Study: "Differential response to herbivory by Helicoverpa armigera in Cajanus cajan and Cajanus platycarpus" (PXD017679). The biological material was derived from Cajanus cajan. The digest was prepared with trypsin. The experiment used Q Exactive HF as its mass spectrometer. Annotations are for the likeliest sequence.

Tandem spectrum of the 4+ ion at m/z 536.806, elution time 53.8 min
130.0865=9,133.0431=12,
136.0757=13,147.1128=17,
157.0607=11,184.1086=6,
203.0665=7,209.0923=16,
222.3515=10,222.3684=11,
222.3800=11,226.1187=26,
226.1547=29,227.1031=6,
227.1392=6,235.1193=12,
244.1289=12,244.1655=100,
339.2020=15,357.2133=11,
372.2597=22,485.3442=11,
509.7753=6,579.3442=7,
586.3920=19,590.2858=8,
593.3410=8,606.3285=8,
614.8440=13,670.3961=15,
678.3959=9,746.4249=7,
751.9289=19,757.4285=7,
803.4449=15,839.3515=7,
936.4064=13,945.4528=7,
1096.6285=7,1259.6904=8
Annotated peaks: y1 +K (147.1128); y2 +P (244.1655); y3 +K (372.2597); y4 +I (485.3442); y5 +T (586.3920); y6 +C[Carbamidomethyl] (746.4249); y7 +G (803.4449); y12²⁺ (670.3961); y13²⁺ +Y (751.9289); b2 +DK (244.1289); b3 +L (357.2133); b8²⁺ (509.7753); b10²⁺ +PL (614.8440); y1-NH3 (130.0865); y2-H2O (226.1547); y2-NH3 (227.1392); b2-H2O (226.1187); b2-NH3 (227.1031); b3-H2O (339.2020); b10-NH3²⁺ (606.3285); C(cam) immonium (133.0431); Y immonium (136.0757)
Peptide candidates:
- DKLNK[Carbamyl]YGRPLLGC[Carbamidomethyl]TIKPK: 85%
Mods: carbamylation on K5 and carbamidomethylation on C13 | Cleavages seen: 13 of 17 | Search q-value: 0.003